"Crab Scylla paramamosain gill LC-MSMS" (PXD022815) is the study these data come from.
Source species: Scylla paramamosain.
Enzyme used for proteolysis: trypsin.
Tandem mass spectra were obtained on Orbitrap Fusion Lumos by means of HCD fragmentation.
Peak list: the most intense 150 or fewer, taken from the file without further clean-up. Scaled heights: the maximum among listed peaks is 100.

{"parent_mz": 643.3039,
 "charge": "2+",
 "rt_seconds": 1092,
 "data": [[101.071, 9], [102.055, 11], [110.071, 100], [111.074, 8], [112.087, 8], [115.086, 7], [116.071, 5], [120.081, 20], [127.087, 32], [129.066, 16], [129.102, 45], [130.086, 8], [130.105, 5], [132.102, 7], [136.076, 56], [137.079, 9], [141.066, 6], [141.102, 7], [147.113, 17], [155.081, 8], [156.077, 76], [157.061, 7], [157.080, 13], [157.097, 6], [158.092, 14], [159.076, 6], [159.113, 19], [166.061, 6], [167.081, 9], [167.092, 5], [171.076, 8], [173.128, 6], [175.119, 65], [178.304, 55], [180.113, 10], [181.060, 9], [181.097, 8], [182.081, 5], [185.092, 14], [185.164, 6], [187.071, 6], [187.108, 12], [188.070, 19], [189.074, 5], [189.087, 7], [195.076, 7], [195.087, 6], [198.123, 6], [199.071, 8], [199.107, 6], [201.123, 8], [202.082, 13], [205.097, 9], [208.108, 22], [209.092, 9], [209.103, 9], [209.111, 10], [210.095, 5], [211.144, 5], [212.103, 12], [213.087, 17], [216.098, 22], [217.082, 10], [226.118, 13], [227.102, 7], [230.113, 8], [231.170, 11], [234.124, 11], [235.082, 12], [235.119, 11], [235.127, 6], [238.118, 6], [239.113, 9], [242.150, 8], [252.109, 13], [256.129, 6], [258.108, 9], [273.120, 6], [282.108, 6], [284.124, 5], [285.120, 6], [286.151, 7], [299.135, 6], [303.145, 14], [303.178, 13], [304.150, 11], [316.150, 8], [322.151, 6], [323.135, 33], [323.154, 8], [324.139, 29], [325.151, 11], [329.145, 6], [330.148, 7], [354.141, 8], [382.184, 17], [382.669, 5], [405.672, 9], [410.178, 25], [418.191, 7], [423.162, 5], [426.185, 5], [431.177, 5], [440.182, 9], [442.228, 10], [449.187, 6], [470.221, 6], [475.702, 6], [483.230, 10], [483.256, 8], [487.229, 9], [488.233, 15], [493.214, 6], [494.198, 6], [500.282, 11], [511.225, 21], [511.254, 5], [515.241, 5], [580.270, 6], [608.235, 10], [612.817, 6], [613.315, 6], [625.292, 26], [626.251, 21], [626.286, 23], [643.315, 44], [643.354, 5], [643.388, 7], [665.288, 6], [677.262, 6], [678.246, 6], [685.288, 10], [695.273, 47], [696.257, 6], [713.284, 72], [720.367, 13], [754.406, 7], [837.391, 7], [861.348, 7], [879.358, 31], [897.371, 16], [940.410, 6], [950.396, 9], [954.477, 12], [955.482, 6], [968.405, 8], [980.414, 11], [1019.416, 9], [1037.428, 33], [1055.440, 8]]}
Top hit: SNAHTDSPSASVL
How sure: 99%
Precursor error: -1.1 ppm; Matched intensity: 28%; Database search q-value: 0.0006; Organism: Scylla paramamosain; Measured neutral mass: 1284.593 Da; Termini: one end was not made by the enzyme; Order taken from the database: S1-N2
Peak labels: 110.071 -> Imm-H; 111.074 -> Imm-H M+1; 132.102 -> y1; 202.082 -> b2; 231.170 -> y2; 238.118 -> internal-PSA-H2O; 256.129 -> internal-PSA; 273.120 -> b3; 354.141 -> internal-HTD; 382.184 -> a4; 405.672 -> b8²⁺; 410.178 -> b4; 440.182 -> b9-H2O²⁺; 442.228 -> internal-PSASV; 449.187 -> b9²⁺; 475.702 -> b10-H2O²⁺; 483.230 -> a5; 493.214 -> b5-H2O; 494.198 -> b5-NH3; 511.225 -> b5; 626.251 -> b6; 685.288 -> a7; 695.273 -> b7-H2O; 696.257 -> b7-NH3; 713.284 -> b7; 879.358 -> b9-H2O; 897.371 -> b9; 940.410 -> a10; 950.396 -> b10-H2O; 968.405 -> b10; 1037.428 -> b11-H2O; 1055.440 -> b11